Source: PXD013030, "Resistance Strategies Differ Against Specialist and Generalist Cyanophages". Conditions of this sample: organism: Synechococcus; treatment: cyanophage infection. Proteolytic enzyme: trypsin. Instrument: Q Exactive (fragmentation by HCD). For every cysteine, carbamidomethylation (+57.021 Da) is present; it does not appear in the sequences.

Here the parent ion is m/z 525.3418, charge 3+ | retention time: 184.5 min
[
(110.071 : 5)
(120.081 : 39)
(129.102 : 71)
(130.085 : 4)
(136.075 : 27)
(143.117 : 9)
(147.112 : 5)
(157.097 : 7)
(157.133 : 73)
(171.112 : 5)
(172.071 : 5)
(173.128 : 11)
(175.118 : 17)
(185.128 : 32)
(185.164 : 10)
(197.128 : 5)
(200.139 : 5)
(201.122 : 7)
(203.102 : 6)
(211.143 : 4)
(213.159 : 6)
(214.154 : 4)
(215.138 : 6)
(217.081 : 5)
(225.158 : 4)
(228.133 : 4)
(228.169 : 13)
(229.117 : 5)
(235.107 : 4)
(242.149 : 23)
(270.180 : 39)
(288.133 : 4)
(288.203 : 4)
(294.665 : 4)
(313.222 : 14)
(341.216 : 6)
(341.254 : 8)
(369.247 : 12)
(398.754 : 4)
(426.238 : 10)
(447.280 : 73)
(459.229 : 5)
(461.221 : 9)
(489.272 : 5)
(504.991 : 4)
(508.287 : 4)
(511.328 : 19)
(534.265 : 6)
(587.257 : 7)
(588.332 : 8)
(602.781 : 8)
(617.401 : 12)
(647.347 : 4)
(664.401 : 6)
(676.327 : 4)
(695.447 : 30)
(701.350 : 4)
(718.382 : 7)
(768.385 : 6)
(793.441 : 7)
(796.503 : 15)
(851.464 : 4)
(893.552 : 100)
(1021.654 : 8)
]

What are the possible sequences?
ALGVLVKPPGAGLLIR, probability 99%

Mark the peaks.
129.10  int GV-CO
143.12  int LG-CO
157.10  int GV
157.13  a2
171.11  int LG
175.12  y1
185.13  b2
185.16  int VL-CO
213.16  int VL
214.15  a3
228.17  int VK
242.15  b3
270.18  int LGV
288.20  y2
313.22  a4
341.22  b4
341.25  int LVK
369.25  int GVLV
398.75  y8++
447.28  y9++
511.33  y10++
617.40  y12++
695.45  y14++
796.50  y8
893.55  y9
1021.65  y10

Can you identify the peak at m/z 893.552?
The identity of the m/z 893.552 peak is y9: the last 9 residues (PPGAGLLIR), charge 1+.

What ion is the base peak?
The signal at m/z 893.552 is annotated y9: the last 9 residues (PPGAGLLIR), charge 1+.

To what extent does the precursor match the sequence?
m/z (calc) = 525.3433; error = -2.8 ppm.